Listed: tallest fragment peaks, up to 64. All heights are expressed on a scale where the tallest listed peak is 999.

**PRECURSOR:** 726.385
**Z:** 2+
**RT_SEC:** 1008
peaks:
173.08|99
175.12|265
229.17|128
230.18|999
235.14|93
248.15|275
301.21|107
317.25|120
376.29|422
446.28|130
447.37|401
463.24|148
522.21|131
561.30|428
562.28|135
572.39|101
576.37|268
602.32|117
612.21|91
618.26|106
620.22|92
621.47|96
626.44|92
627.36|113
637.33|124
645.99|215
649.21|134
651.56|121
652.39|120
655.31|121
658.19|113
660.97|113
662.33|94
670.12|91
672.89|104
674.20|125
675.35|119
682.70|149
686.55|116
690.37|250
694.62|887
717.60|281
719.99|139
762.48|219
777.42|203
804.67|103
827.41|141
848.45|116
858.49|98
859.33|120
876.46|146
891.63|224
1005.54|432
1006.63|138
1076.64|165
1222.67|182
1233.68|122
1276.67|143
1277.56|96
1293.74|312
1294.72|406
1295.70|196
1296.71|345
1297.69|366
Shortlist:
  [+229.1629]-SEDESVEAK[+229.1629] [firm]
Chemical formula: C55[13C]8H104N12[15N]2O24
Monoisotopic mass: 1450.7557 Da
Source protein: Histone-lysine N-methyltransferase 2B (KMT2B, Q9UMN6)
Protein positions: 844-852
Species: Homo sapiens
Observed mass: 1450.755 Da
Interpreted peaks:
- 317.25: b1
- 376.29: y1
- 446.28: b2
- 447.37: y2
- 561.30: b3
- 562.28: b3 iso1
- 576.37: y3
- 662.33: a4
- 690.37: b4
- 717.60: p-H2O++
- 762.48: y5
- 777.42: b5
- 848.45: a6
- 858.49: b6-H2O
- 876.46: b6
- 891.63: y6
- 1005.54: b7
- 1076.64: b8

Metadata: The specimen is from Homo sapiens. Proteolytic enzyme: trypsin. Acquisition details: instrument Orbitrap Fusion, fragmentation HCD. Fragment masses are of low resolution, good to about 0.5 m/z.